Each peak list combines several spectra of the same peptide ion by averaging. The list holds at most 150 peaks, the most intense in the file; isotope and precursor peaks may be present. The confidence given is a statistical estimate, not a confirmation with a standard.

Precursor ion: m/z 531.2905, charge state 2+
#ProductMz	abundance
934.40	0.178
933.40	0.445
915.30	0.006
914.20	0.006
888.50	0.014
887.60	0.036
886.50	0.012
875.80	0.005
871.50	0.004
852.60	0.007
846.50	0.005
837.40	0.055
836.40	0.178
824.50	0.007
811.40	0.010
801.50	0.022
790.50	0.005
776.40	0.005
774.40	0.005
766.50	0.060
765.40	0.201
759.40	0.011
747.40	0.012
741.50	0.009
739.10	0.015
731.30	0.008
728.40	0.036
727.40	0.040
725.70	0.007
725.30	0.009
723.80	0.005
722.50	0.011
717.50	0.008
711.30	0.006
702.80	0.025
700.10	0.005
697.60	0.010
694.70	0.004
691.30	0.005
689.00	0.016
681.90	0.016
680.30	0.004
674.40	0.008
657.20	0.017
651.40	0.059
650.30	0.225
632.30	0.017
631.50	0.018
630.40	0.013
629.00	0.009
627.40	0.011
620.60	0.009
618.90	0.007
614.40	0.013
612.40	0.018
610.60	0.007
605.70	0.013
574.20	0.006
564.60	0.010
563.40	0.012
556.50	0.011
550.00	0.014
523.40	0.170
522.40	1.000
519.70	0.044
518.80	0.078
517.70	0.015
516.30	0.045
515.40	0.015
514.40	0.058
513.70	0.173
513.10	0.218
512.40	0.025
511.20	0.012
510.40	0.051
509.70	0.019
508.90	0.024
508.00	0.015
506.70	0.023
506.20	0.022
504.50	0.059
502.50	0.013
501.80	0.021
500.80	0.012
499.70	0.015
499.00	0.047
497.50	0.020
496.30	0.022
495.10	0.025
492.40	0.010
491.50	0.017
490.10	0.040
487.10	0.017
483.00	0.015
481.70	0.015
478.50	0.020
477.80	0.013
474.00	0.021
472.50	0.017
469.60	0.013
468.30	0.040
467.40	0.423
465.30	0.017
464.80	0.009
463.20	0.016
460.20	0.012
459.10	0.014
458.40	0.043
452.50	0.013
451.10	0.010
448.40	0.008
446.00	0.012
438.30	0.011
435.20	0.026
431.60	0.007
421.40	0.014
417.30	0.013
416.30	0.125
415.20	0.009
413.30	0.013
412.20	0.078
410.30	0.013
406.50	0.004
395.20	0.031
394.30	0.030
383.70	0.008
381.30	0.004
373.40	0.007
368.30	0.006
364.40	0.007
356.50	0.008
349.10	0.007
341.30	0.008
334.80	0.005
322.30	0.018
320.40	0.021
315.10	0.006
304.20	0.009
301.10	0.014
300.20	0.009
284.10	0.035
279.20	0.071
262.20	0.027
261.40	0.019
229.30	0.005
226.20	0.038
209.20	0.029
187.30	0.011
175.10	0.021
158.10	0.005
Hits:
1. KPADSQIFR | confident
Mods: none
Calculated monoisotopic mass: 1060.5665 Da
Backbone bonds with an ion: 6 of 8
Order not fixed by the main ion series: S5-Q6, I7-F8
Explained peaks: y1 (175.10), y3 (435.20), y5 (650.30), y6 (765.40), y7 (836.40), y8 (933.40), y8(2+) (467.40), b2 (226.20), b4 (412.20), b3-H2O (279.20), b4-NH3 (395.20), parent-H2O(2+) (522.40), b4 isotope (413.30), y5 isotope (651.40), y6 isotope (766.50), y7 isotope (837.40), y8 isotope (934.40)

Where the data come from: Sample species: Schizosaccharomyces pombe. For these spectra the fragmentation method was CID. Expect fragment mass errors of up to 0.5 m/z.